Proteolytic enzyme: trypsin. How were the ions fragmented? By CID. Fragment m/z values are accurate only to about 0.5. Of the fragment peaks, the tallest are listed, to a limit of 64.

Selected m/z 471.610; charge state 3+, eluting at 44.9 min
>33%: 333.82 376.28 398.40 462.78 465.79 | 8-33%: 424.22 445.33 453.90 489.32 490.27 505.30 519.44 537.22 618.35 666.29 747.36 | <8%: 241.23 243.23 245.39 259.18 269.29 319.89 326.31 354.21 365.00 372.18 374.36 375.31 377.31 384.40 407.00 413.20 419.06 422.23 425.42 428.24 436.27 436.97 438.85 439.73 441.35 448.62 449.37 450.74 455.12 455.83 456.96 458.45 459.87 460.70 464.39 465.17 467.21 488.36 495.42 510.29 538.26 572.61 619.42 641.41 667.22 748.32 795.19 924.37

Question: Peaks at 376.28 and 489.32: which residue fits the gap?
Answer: Subtraction gives 113.04, which matches the residue mass of leucine or isoleucine (L/I) (113.08).

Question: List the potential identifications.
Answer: [+229.1629]-GHLEEEIK[+229.1629] - near certain

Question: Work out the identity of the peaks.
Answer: 333.82 [b4++]; 374.36 [y4++]; 376.28 [y1]; 377.31 [y1 iso1]; 398.40 [b5++]; 424.22 [b2]; 438.85 [y5++]; 453.90 [b6-H2O++]; 462.78 [b6++]; 465.79 [precursor-H2O+++]; 489.32 [y2]; 490.27 [y2 iso1]; 495.42 [y6++]; 519.44 [b7++]; 537.22 [b3]; 538.26 [b3 iso1]; 618.35 [y3]; 619.42 [y3 iso1]; 666.29 [b4]; 667.22 [b4 iso1]; 747.36 [y4]; 748.32 [y4 iso1]; 924.37 [b6]